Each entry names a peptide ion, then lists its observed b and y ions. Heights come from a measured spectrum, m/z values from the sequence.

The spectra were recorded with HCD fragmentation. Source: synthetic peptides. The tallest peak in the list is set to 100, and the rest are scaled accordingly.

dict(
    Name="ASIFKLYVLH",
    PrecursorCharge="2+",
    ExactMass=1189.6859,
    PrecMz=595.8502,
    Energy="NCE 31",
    MZ=[156.077, 159.076, 269.161, 272.160, 368.229, 386.739, 419.229, 460.274, 516.816, 531.293, 547.324, 560.332, 644.377, 660.408, 772.472, 823.471, 919.540, 922.540, 1032.624, 1035.624],
    rel=[100, 5, 19, 7, 7, 3, 4, 13, 10, 11, 3, 10, 19, 9, 16, 6, 22, 10, 3, 12],
    label=["y1", "b2", "y2", "b3", "y3", "y6++", "b4", "y7++", "y8++", "y4", "b5", "y9++", "y5", "b6", "y6", "b7", "y7", "b8", "y8", "b9"]
)

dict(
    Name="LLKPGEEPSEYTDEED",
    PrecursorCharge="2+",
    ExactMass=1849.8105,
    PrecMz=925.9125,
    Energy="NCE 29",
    MZ=[134.045, 227.175, 263.087, 355.270, 392.130, 507.157, 608.205, 638.387, 730.351, 767.430, 771.268, 794.872, 859.394, 1080.557, 1084.395, 1213.438, 1243.620, 1344.668, 1459.695, 1496.555, 1588.738, 1624.650],
    rel=[42, 42, 47, 21, 20, 12, 28, 15, 29, 100, 23, 19, 11, 56, 54, 10, 53, 35, 27, 61, 24, 17],
    label=["y1", "b2", "y2", "b3", "y3", "y4", "y5", "b6", "b13++", "b7", "y6", "b14++", "b15++", "b10", "y9", "y10", "b11", "b12", "b13", "y13", "b14", "y14"]
)

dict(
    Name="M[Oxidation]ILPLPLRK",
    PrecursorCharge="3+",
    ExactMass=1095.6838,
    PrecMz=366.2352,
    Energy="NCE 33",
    MZ=[147.113, 257.179, 261.127, 303.214, 362.247, 374.211, 416.298, 471.264, 513.351, 626.435, 723.488],
    rel=[1, 16, 16, 5, 4, 25, 18, 3, 100, 7, 6],
    label=["y1", "y4++", "b2", "y2", "y6++", "b3", "y3", "b4", "y4", "y5", "y6"]
)

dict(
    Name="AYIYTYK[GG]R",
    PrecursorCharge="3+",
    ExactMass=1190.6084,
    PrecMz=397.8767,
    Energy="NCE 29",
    MZ=[175.119, 235.108, 290.664, 341.188, 348.192, 417.257, 422.719, 580.320, 681.368, 844.431, 957.515],
    rel=[20, 32, 1, 3, 3, 16, 5, 43, 100, 60, 2],
    label=["y1", "b2", "y3++", "y4++", "b3", "y2", "y5++", "y3", "y4", "y5", "y6"]
)

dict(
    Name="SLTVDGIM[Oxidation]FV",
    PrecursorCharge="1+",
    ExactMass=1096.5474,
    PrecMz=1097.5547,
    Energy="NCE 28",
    MZ=[201.123, 302.171, 412.190, 516.266, 525.274, 573.288, 686.372, 697.323, 796.391, 833.407, 897.439, 980.476],
    rel=[8, 17, 100, 11, 14, 20, 19, 21, 13, 24, 8, 14],
    label=["b2", "b3", "y3", "b5", "y4", "b6", "b7", "y6", "y7", "b8", "y8", "b9"]
)

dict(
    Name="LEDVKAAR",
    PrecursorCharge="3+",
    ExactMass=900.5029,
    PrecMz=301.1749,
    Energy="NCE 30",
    MZ=[175.119, 223.148, 243.134, 246.156, 272.682, 317.193, 330.195, 358.161, 394.717, 445.288, 544.357, 659.383],
    rel=[31, 16, 7, 18, 18, 100, 7, 5, 6, 72, 15, 4],
    label=["y1", "y4++", "b2", "y2", "y5++", "y3", "y6++", "b3", "y7++", "y4", "y5", "y6"]
)

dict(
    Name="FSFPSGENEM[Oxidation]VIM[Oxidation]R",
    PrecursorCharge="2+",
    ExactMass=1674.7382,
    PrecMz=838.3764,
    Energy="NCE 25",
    MZ=[175.119, 235.108, 322.154, 382.176, 435.238, 534.307, 647.792, 681.342, 721.326, 764.842, 810.385, 924.428, 1053.470, 1110.492, 1197.524, 1294.577],
    rel=[2, 3, 4, 1, 4, 2, 100, 2, 35, 1, 2, 4, 2, 5, 5, 18],
    label=["y1", "b2", "y2", "b3", "y3", "y4", "y11++", "y5", "y12++", "y13++", "y6", "y7", "y8", "y9", "y10", "y11"]
)

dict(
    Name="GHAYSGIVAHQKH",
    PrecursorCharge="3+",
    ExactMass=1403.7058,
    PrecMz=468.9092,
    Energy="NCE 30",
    MZ=[156.077, 195.088, 266.125, 284.172, 310.667, 360.201, 412.230, 488.770, 549.289, 570.301, 573.242, 605.820, 620.326, 625.325, 686.326, 719.395, 785.394, 856.431, 976.532],
    rel=[85, 100, 44, 8, 15, 13, 10, 12, 26, 12, 30, 46, 31, 9, 31, 25, 9, 8, 12],
    label=["y1", "b2", "b3", "y2", "y5++", "y6++", "y3", "y9++", "y4", "y10++", "b6", "y11++", "y5", "b12++", "b7", "y6", "b8", "b9", "y9"]
)

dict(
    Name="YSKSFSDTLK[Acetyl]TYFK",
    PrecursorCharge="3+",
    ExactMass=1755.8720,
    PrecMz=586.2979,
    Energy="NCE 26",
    MZ=[147.113, 294.181, 364.703, 408.182, 421.245, 457.245, 458.706, 558.292, 728.398, 753.896, 797.412, 815.357, 841.482, 916.405, 942.529, 1029.489, 1057.556],
    rel=[17, 19, 10, 12, 16, 17, 19, 52, 100, 5, 14, 17, 30, 24, 5, 6, 4],
    label=["y1", "y2", "y5++", "b7++", "y6++", "y3", "b8++", "y4", "y5", "y12++", "y13++", "b7", "y6", "b8", "y7", "b9", "y8"]
)

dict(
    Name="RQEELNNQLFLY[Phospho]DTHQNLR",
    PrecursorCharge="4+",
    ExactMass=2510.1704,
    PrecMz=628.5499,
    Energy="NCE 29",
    MZ=[175.119, 285.167, 328.672, 384.709, 402.246, 414.210, 442.223, 442.715, 462.878, 506.744, 530.305, 543.252, 563.286, 563.737, 620.280, 656.336, 667.363, 693.814, 750.356, 768.411, 770.379, 871.406, 883.438, 884.422, 1012.481, 1125.565, 1126.468, 1239.552],
    rel=[3, 2, 2, 2, 3, 6, 3, 18, 6, 21, 12, 32, 6, 28, 57, 27, 7, 100, 43, 5, 25, 2, 6, 10, 20, 3, 10, 2],
    label=["y1", "b2", "b5++", "y6++", "y3", "b3", "y7++", "b7++", "y10+++", "b8++", "y4", "b4", "b9++", "y8++", "y9++", "b5", "y5", "y10++", "y11++", "y6", "b6", "y13++", "y7", "b7", "b8", "b9", "y8", "y9"]
)

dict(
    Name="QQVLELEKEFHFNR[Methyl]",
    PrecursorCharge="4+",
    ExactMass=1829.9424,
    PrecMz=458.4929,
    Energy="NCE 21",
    MZ=[257.124, 294.156, 303.178, 367.690, 411.884, 454.898, 492.593, 496.259, 525.616, 560.780, 568.302, 587.305, 598.320, 617.322, 681.844, 738.386],
    rel=[2, 3, 2, 11, 20, 40, 100, 7, 87, 9, 2, 1, 2, 14, 14, 4],
    label=["b2", "y4++", "y2", "y5++", "y9+++", "y10+++", "y11+++", "y7++", "y12+++", "y8++", "y13+++", "y4", "b5", "y9++", "y10++", "y11++"]
)

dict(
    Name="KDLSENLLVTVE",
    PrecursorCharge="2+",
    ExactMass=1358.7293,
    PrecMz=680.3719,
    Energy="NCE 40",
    MZ=[148.060, 244.129, 247.129, 344.169, 348.177, 357.213, 400.711, 573.288, 687.331, 800.415, 913.499, 1012.567, 1113.615],
    rel=[59, 9, 49, 6, 6, 17, 8, 14, 56, 100, 49, 10, 3],
    label=["y1", "b2", "y2", "b6++", "y3", "b3", "b7++", "b5", "b6", "b7", "b8", "b9", "b10"]
)